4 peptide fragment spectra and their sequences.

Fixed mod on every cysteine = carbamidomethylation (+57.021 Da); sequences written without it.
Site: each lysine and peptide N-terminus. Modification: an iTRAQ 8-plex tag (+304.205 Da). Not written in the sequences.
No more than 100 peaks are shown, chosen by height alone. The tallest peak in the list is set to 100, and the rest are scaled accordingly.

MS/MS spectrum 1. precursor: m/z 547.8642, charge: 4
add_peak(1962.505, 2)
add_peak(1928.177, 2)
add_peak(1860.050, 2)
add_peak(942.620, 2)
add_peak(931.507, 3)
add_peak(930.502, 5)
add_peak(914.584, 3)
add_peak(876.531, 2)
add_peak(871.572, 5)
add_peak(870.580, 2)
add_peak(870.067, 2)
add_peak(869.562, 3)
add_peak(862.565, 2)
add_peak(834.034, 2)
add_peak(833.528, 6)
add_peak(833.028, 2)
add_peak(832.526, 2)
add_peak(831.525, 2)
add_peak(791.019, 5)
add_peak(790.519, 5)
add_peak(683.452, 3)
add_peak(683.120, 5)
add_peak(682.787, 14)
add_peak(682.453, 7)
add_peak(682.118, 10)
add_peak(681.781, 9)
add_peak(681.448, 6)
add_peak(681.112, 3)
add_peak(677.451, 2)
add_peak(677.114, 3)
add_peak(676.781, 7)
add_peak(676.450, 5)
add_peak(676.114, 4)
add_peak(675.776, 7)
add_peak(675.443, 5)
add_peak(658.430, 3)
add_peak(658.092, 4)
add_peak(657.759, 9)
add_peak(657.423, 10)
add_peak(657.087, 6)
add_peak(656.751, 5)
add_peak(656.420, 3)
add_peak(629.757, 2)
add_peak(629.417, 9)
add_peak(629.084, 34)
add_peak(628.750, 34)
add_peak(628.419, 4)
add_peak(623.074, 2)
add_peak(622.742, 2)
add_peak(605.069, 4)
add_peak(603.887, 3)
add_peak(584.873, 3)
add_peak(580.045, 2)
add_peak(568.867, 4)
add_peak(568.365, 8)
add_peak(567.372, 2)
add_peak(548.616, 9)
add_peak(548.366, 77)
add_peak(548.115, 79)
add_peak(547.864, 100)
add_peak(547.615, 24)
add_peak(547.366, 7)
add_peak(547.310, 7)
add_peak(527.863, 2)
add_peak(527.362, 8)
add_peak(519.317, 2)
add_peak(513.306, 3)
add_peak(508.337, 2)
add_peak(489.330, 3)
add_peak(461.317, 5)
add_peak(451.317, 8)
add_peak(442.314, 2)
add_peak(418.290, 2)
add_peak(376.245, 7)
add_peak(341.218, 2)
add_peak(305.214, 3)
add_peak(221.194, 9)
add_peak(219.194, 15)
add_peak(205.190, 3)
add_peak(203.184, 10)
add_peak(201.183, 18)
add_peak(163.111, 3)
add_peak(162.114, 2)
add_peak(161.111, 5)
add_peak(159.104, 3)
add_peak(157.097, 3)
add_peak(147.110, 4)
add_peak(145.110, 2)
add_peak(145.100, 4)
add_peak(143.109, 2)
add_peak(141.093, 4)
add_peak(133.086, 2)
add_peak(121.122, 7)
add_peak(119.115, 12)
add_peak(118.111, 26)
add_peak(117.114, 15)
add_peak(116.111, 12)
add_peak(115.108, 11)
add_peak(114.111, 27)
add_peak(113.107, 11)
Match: AIKVDAVKK
Reliability: almost certain, 99%
Theoretical neutral mass: 2187.4390 Da
Mass error: -5.1 ppm
Bond coverage: 8 of 8
Observed mass: 2187.428 Da
Order taken from the database: none
Assigned peaks: reporter at 113.107, reporter at 114.111, reporter at 115.108, reporter at 116.111, reporter at 117.114, reporter at 118.111, reporter at 119.115, reporter at 121.122, whole tag at 305.214, b1 at 376.245, y2(2+) at 442.314, y1 at 451.317, b3(2+) at 461.317, b2 at 489.330, y4(2+) at 527.362, y4(2+) M+1 at 527.863, p(4+) at 547.864, p(4+) M+1 at 548.115, p(4+) M+2 at 548.366, p(4+) M+3 at 548.616, y7(3+) at 567.372, b5(2+) at 568.365, b5(2+) M+1 at 568.867, b8(3+) at 580.045, y5(2+) at 584.873, b6(2+) at 603.887, y8(3+) at 605.069, b8(2+) at 869.562, b8(2+) M+1 at 870.067, b8(2+) M+2 at 870.580

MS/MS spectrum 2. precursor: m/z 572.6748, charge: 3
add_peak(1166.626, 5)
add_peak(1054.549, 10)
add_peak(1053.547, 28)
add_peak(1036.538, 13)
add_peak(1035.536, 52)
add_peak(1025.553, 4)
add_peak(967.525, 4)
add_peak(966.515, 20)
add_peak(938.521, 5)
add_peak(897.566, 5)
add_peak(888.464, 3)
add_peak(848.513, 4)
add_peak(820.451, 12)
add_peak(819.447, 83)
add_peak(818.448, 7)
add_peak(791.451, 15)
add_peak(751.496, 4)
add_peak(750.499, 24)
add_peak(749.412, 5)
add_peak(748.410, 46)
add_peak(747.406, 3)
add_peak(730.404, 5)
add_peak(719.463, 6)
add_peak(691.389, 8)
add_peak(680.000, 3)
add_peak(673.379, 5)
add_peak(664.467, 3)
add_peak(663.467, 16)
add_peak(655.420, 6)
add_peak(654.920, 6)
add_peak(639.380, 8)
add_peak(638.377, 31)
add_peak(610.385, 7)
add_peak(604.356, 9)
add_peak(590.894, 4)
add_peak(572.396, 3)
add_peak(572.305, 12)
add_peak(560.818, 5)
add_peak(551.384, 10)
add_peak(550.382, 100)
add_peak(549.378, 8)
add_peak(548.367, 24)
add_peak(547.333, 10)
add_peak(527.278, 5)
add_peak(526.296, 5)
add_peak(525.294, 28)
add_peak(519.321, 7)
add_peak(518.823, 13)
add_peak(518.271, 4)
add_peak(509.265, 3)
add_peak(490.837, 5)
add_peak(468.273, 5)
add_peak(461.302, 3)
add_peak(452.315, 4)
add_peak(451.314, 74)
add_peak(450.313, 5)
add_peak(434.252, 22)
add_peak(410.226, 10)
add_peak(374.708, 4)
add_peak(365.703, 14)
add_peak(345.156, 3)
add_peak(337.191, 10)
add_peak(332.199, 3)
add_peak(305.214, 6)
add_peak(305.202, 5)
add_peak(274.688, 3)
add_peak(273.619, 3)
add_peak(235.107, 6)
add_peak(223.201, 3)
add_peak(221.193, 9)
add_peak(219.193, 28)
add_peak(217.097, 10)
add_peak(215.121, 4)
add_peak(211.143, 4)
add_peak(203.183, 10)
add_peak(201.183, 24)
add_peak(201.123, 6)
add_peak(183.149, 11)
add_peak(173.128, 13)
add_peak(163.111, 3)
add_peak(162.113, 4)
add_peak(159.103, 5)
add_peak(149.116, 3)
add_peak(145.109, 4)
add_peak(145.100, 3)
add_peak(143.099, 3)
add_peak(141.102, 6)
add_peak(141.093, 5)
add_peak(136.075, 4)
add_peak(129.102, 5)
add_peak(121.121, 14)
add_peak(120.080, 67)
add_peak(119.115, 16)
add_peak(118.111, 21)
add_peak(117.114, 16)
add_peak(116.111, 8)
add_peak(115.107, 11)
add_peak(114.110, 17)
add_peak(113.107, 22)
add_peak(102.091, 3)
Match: ELGSGAFSIVK
Reliability: almost certain, 99%
Theoretical neutral mass: 1715.0079 Da
Mass error: -3.1 ppm
Bond coverage: 10 of 10
Observed mass: 1715.003 Da
Order taken from the database: none
Assigned peaks: reporter at 113.107, reporter at 114.110, reporter at 115.107, reporter at 116.111, reporter at 117.114, reporter at 118.111, reporter at 119.115, reporter at 121.121, internal-SI-28 at 173.128, internal-SI at 201.123, internal-FS-18 at 217.097, internal-FS at 235.107, whole tag at 305.214, b1 at 434.252, y1 at 451.314, y1 M+1 at 452.315, b2 at 547.333, y2 at 550.382, y2 M+1 at 551.384, b3 at 604.356, y3 at 663.467, y3 M+1 at 664.467, b4-18 at 673.379, b4 at 691.389, b5-18 at 730.404, b5 at 748.410, b5 M+1 at 749.412, y4 at 750.499, y4 M+1 at 751.496, a6 at 791.451, b6 at 819.447, b6 M+1 at 820.451, y5 at 897.566, a7 at 938.521, b7 at 966.515, b7 M+1 at 967.525, a8 at 1025.553, b8-18 at 1035.536, b8-18 M+1 at 1036.538, b8 at 1053.547, b8 M+1 at 1054.549, b9 at 1166.626

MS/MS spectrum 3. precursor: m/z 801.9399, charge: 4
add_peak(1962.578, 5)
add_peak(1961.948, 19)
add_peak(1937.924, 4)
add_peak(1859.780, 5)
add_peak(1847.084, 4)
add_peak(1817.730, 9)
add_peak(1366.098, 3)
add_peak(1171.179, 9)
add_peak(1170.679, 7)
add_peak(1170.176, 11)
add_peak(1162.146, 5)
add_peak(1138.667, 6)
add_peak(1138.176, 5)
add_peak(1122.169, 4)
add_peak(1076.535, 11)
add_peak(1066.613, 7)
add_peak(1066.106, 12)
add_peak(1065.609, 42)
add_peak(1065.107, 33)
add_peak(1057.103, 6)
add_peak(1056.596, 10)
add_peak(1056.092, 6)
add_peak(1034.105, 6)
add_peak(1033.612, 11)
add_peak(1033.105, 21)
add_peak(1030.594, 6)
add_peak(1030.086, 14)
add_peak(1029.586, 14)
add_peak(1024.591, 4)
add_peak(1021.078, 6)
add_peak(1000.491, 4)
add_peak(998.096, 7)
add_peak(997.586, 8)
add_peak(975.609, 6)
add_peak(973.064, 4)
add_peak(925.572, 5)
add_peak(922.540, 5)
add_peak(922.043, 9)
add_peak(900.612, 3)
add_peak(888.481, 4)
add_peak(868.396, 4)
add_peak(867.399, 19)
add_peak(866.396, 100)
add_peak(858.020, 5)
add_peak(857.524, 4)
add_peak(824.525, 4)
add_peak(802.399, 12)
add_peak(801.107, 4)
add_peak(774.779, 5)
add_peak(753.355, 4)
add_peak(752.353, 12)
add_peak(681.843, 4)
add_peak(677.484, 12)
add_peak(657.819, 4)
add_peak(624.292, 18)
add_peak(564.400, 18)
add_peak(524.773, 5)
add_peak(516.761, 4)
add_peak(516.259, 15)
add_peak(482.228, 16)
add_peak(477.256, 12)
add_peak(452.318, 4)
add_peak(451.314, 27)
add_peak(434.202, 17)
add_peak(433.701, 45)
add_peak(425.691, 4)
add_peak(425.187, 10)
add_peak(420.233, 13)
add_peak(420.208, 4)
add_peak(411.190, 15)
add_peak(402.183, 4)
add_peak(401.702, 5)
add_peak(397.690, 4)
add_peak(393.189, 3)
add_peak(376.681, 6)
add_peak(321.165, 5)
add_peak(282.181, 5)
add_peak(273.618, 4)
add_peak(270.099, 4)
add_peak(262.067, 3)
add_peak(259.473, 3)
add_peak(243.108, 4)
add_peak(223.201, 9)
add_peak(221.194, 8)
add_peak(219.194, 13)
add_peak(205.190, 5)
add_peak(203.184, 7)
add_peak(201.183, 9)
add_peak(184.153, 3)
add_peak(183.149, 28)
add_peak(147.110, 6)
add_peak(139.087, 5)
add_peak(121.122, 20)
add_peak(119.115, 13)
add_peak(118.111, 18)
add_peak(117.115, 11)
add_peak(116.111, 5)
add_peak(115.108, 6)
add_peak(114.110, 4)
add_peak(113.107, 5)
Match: DGM(+15.99)QNPIANTEEKLNTM(+15.99)LLK
Reliability: almost certain, 99%
Theoretical neutral mass: 3203.7298 Da
Mass error: +0.2 ppm
Bond coverage: 14 of 19
Observed mass: 3203.730 Da
Order taken from the database: P6-I7, N9-T10, E12-N15
Assigned peaks: reporter at 113.107, reporter at 114.110, reporter at 115.108, reporter at 116.111, reporter at 117.115, reporter at 118.111, reporter at 119.115, reporter at 121.122, internal-QN at 243.108, internal-PIA at 282.181, b1 at 420.233, y1 at 451.314, y1 M+1 at 452.318, b2 at 477.256, y2 at 564.400, b3 at 624.292, y3 at 677.484, b4 at 752.353, b4 M+1 at 753.355, b5-64 at 802.399, y4 at 824.525, y9(2+) at 857.524, y9(2+) M+1 at 858.020, b5 at 866.396, b5 M+1 at 867.399, b5 M+2 at 868.396, y10(2+) at 922.043, y10(2+) M+1 at 922.540, y5 at 925.572, y6-64 at 975.609, y12-64(2+) at 997.586, y12-64(2+) M+1 at 998.096, y12-17(2+) at 1021.078, y12(2+) at 1029.586, y12(2+) M+1 at 1030.086, y12(2+) M+2 at 1030.594, y13-64(2+) at 1033.105, y13-64(2+) M+1 at 1033.612, y13-64(2+) M+2 at 1034.105, y13-18(2+) at 1056.092, y13-17(2+) at 1056.596, y13-17(2+) M+1 at 1057.103, y13(2+) at 1065.107, y13(2+) M+1 at 1065.609, y13(2+) M+2 at 1066.106, y13(2+) M+3 at 1066.613, b7 at 1076.535, y15-64(2+) at 1138.176, y15-64(2+) M+1 at 1138.667, y15(2+) at 1170.176, y15(2+) M+1 at 1170.679, y15(2+) M+2 at 1171.179

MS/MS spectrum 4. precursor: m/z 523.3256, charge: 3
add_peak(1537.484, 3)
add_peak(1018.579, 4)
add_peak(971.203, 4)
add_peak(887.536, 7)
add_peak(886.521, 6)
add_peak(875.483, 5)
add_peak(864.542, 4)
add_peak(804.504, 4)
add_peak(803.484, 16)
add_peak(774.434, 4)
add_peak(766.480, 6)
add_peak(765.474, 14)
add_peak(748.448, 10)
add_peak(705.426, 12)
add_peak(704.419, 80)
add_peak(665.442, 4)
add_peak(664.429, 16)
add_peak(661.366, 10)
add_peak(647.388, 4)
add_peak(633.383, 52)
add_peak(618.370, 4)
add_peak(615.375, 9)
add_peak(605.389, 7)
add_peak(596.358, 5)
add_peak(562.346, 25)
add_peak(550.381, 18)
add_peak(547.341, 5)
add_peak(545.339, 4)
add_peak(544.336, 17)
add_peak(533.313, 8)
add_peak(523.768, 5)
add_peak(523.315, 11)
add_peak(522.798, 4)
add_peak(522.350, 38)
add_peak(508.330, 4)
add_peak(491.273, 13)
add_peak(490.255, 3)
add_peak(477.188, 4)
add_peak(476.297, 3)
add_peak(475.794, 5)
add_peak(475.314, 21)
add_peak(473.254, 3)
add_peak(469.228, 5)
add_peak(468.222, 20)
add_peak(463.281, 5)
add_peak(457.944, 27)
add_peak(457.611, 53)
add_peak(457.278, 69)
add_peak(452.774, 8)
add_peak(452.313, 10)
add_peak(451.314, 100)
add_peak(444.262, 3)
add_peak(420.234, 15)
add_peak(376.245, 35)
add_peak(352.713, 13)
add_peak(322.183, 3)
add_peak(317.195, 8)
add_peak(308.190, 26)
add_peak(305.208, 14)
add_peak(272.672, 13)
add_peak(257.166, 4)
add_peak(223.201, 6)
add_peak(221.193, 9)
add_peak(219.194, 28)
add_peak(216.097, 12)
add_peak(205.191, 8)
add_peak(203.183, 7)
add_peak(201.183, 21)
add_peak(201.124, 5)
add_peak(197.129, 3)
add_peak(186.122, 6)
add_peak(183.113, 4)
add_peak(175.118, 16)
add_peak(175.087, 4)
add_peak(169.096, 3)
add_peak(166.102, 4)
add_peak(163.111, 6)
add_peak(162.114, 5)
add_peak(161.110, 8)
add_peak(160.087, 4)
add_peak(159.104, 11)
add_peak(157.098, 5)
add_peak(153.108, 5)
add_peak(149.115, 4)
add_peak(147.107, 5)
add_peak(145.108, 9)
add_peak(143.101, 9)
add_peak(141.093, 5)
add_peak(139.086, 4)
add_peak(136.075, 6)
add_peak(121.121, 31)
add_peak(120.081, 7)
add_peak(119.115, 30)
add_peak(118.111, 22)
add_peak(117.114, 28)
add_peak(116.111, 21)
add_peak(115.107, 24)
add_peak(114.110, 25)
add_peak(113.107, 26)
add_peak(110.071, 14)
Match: AVSAAVTNVK
Reliability: almost certain, 99%
Theoretical neutral mass: 1566.9555 Da
Mass error: -0.3 ppm
Bond coverage: 9 of 9
Observed mass: 1566.955 Da
Order taken from the database: none
Assigned peaks: reporter at 113.107, reporter at 114.110, reporter at 115.107, reporter at 116.111, reporter at 117.114, reporter at 118.111, reporter at 119.115, reporter at 121.121, internal-VT-18 at 183.113, internal-VT at 201.124, internal-TN at 216.097, whole tag at 305.208, b1 at 376.245, y1 at 451.314, y1 M+1 at 452.313, b2 at 475.314, p(3+) at 523.315, b3-18 at 544.336, b3-18 M+1 at 545.339, y2 at 550.381, b3 at 562.346, a4 at 605.389, b4-18 at 615.375, b4 at 633.383, y3-17 at 647.388, y3 at 664.429, y3 M+1 at 665.442, b5 at 704.419, b5 M+1 at 705.426, y4-17 at 748.448, y4 at 765.474, y4 M+1 at 766.480, b6 at 803.484, y5 at 864.542, b7-18 at 886.521, b8 at 1018.579

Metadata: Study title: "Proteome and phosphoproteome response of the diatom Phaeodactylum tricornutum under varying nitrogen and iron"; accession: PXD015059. The biological material was derived from Phaeodactylum tricornutum. The instrument used was LTQ Orbitrap Velos.